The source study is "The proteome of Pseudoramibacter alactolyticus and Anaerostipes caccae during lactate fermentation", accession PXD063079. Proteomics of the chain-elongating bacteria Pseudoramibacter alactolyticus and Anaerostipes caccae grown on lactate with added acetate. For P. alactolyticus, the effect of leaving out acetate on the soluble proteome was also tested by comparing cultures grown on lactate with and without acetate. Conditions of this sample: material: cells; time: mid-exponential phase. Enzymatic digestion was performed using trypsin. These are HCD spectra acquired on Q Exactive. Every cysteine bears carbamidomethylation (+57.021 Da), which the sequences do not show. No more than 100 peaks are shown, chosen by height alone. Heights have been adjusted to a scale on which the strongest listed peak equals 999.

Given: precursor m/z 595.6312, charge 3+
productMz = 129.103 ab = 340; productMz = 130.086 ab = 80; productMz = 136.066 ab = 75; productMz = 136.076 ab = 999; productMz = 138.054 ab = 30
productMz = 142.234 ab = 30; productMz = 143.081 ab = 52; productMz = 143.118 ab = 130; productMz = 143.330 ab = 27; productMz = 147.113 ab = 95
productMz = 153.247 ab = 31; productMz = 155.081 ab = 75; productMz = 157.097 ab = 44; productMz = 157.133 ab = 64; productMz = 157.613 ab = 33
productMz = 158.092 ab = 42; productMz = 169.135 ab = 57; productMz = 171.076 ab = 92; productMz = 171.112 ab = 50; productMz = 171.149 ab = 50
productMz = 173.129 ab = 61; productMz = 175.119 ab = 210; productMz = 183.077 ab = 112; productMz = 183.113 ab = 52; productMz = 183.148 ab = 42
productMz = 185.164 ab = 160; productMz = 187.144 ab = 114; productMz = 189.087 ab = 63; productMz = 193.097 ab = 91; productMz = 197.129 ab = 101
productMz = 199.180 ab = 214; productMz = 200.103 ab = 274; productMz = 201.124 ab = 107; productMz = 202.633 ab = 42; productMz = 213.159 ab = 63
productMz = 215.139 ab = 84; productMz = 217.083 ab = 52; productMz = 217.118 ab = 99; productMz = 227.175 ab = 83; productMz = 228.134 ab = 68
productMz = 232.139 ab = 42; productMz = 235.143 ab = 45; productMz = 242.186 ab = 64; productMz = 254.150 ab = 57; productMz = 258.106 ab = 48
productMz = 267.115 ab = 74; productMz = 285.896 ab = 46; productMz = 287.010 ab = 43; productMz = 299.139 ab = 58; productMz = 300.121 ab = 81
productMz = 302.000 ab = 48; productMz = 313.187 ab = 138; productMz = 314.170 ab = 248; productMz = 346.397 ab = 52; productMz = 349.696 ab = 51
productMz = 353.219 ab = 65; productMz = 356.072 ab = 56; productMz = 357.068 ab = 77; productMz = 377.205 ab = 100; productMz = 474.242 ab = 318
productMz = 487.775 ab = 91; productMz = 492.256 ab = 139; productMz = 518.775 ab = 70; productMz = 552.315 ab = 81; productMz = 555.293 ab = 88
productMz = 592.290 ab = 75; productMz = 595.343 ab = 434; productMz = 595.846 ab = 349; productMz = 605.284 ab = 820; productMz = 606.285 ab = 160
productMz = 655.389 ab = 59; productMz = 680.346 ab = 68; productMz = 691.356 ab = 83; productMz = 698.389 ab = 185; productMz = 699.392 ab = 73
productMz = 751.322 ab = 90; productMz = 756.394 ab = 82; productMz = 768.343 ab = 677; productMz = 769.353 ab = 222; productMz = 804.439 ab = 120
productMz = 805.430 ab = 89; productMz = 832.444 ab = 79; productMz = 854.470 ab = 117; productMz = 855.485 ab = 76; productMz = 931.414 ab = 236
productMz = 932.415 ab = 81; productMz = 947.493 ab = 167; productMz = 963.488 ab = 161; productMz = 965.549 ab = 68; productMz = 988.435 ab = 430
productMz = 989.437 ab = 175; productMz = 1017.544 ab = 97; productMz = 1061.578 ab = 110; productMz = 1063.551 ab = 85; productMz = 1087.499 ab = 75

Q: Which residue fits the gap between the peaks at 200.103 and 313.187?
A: gap=113.084; residue=leucine or isoleucine (L/I); residue mass=113.084

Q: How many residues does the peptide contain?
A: Peptide length = 15 residues.

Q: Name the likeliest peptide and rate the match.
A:
- AQLKEQVGYYMNNAR [0.99]

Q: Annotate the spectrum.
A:
129.10  int. VG-CO
136.08  Y immonium
157.10  int. VG
158.09  y1-NH3
175.12  y1
183.08  b2-NH3
200.10  b2
228.13  int. QV
242.19  int. LK
313.19  b3
349.70  b6²⁺
474.24  y4
552.32  b5-H2O
605.28  y5
606.29  y5 M+1
698.39  b6
699.39  b6 M+1
751.32  y6-NH3
768.34  y6
769.35  y6 M+1
854.47  b8
931.41  y7
932.42  y7 M+1
988.44  y8
989.44  y8 M+1
1017.54  b9
1087.50  y9

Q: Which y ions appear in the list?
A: y1, y4, y5, y6, y7, y8 and y9.